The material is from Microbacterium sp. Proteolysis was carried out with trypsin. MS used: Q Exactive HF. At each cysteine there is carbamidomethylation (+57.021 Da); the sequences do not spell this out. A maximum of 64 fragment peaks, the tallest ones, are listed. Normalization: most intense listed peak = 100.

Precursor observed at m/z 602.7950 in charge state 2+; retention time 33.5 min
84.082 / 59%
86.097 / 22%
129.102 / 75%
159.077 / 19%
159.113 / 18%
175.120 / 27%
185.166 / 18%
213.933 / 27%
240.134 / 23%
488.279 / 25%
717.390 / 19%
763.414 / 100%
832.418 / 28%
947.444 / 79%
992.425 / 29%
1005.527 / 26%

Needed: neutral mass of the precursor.
Applying (m/z − 1.00728) × 2 yields 1203.575 Da.

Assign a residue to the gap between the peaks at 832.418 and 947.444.
The spacing of 115.026 matches aspartate (D), whose residue mass is 115.027.

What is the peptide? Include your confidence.
ASVDDTQALER, high

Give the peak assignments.
- y1, 175.12
- y4, 488.28
- y6, 717.39
- y7, 832.42
- y8, 947.44
- b2, 159.08
- b3-H2O, 240.13
- Imm-L/I, 86.10

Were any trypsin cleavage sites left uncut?
No site was missed.

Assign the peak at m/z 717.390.
That peak, m/z 717.390, is y6: the last 6 residues (TQALER), charge 1+.

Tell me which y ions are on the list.
y1, y4, y6, y7 and y8.

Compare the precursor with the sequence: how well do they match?
Calculated m/z: 602.7938; error: +1.9 ppm.